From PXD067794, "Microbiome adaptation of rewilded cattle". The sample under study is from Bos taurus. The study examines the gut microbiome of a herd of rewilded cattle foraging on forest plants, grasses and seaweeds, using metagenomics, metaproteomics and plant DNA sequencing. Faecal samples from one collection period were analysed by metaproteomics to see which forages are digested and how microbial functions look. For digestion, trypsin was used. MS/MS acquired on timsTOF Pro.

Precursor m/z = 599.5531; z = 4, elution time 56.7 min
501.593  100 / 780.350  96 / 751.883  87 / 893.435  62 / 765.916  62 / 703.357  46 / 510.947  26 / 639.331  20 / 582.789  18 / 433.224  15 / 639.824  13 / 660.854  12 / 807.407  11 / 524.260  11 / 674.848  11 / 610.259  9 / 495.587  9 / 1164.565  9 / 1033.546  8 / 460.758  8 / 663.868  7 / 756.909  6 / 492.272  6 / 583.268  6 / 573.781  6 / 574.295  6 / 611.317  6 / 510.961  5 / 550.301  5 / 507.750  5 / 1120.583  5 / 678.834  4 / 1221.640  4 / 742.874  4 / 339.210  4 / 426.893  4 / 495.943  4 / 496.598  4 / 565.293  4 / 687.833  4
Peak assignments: 492.272 -> y4 | 807.407 -> y7 +SDL | 460.758 -> y8++ +L | 1164.565 -> y10 +S(fo)E | 582.789 -> y10++ | 639.331 -> y11++ +L | 674.848 -> y12++ +A | 703.357 -> y13++ +G | 751.883 -> y14++ +P | 501.593 -> y14+++ | 550.301 -> b5 | 780.350 -> b7 +DD | 893.435 -> b8 +L | 524.260 -> b10++ +PG | 573.781 -> y10-H2O++ | 742.874 -> y14-H2O++
Peptide matches:
1. AVEHLDDLPGALS(fo)ELSDLHAHK 35%
Neutral mass: 2394.183 Da